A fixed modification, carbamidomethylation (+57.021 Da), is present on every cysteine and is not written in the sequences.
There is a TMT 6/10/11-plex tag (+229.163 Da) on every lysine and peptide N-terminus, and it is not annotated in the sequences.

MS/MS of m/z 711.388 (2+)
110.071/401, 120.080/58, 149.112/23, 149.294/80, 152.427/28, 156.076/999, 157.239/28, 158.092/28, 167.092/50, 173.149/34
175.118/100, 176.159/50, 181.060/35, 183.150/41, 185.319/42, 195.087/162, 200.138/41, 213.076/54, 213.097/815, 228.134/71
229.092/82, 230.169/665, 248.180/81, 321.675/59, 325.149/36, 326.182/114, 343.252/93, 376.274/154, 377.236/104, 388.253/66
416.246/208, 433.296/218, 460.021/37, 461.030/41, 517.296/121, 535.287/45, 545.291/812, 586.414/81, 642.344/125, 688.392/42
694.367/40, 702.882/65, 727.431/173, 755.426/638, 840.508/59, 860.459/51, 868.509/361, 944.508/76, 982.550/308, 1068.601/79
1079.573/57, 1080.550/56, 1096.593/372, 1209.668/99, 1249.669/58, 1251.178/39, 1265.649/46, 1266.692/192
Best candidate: WEPLLNNLGH, 99%
Theoretical neutral mass: 1420.7666 Da
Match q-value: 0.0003
Neutral mass: 1420.761 Da
Termini: one end was not made by the enzyme
Residues whose order the peaks leave open: none
Labelled peaks:
156.076 y1
213.097 y2
545.291 b2
230.169 intact tag
755.426 b4
110.071 immonium H
1096.593 b7
868.509 b5
982.550 b6
416.246 b1
1266.692 b9
727.431 a4
195.087 y2-18
642.344 b3
517.296 a2
326.182 y3
1209.668 b8
229.092 NN internal
1068.601 a7
228.134 LN internal
388.253 a1
702.882 p-17^2
840.508 a5
1249.669 b9-17
1079.573 b7-17
860.459 y8-17
200.138 LN-28 internal

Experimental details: The study covers Homo sapiens and Mus musculus. Conditions of this sample: method: TMT isobaric labelling, high pH reversed-phase fractionation, nanoLC-MS/MS DDA; fraction: fraction 3. Protease used: trypsin. Tandem mass spectra were obtained by HCD.